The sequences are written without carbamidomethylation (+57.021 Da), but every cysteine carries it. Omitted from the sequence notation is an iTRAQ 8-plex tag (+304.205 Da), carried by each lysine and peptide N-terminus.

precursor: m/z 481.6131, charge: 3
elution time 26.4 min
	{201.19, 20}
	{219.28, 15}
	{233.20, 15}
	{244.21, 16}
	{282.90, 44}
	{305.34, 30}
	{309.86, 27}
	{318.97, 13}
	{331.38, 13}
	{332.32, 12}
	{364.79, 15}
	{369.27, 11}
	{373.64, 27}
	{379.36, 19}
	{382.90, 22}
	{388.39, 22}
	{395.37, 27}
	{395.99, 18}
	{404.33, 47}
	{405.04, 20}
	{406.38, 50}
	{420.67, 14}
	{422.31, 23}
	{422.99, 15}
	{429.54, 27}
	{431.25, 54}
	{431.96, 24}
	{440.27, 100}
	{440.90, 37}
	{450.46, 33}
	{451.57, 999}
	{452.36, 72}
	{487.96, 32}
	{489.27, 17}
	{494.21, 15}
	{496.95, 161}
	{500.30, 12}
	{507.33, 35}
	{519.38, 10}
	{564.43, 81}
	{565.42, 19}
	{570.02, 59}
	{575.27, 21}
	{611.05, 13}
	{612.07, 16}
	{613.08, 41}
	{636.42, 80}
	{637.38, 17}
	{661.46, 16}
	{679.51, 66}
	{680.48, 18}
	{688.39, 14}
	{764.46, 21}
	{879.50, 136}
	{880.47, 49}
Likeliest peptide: TTEQDLK 99%
Chemical formula: C48[13C]14H107N15[15N]2O21
Calculated mass: 1441.8238 Da
Precursor error: -4.4 ppm
Intensity explained: 72%
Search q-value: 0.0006
Protein match: TAR DNA-binding protein 43 (Tardbp, A0A8I6GLU8)
Fragment ions: 282.90 is y2²⁺ | 382.90 is b4²⁺ | 404.33 is y4²⁺ | 406.38 is b1 | 431.25 is b5-H2O²⁺ | 440.27 is b5²⁺ | 451.57 is y1 | 487.96 is b6-H2O²⁺ | 496.95 is b6²⁺ | 507.33 is b2 | 564.43 is y2 | 565.42 is y2 M+1 | 636.42 is b3 | 637.38 is b3 M+1 | 679.51 is y3 | 680.48 is y3 M+1 | 764.46 is b4 | 879.50 is b5 | 880.47 is b5 M+1

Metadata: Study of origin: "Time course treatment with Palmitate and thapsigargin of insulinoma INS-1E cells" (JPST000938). Derived from Rattus rattus. Experimental condition: material: INS-1E insulinoma cells; strain: INS-1E. Protease: trypsin. Acquisition details: instrument LTQ Orbitrap Velos, fragmentation CID. Fragments were measured at unit resolution, so match them within 0.5 m/z.